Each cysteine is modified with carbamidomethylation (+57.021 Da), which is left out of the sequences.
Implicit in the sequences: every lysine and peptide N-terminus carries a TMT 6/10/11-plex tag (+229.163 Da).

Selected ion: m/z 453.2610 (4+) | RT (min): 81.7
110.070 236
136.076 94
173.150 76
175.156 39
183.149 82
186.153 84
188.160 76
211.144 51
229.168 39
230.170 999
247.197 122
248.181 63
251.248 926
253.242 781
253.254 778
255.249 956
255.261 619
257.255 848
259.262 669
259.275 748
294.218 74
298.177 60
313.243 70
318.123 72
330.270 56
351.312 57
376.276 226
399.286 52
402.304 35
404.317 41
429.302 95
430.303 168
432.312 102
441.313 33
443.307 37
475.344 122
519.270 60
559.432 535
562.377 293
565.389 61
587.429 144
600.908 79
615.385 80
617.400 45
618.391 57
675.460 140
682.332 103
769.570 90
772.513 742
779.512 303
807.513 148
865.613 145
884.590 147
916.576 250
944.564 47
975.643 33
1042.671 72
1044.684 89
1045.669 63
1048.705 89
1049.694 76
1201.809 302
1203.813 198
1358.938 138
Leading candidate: KGYHAIYAICR
Probability: 90%
Modified residues: only the fixed ones; Chemical formula: C77[13C]8H134N20[15N]2O19S; Precursor mass error: +1.3 ppm; Explained intensity: 22%; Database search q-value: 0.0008; Precursor neutral mass: 1809.015 Da; Order taken from the database: G2-Y3, A5-I6, A8-R11
Peak identities: immonium H at 110.070 | immonium Y at 136.076 | intact tag at 230.170 | b1(2+) at 294.218 | y2-NH3 at 318.123 | y4 at 519.270 | a1 at 559.432 | b1 at 587.429 | y5 at 682.332 | a3 at 779.512 | b3 at 807.513 | a4 at 916.576 | b4 at 944.564

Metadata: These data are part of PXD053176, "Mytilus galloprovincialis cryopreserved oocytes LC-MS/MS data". This one is from Mytilus galloprovincialis. Conditions of this sample: material: oocytes; multiplexed conditions: seawater control, DMSO 1.5 M, ethylene glycol 1.5 M, each cryoprotectant with flash freezing or monitored slow freezing; fraction: 8. Enzyme: trypsin. Which instrument? LTQ Orbitrap Elite.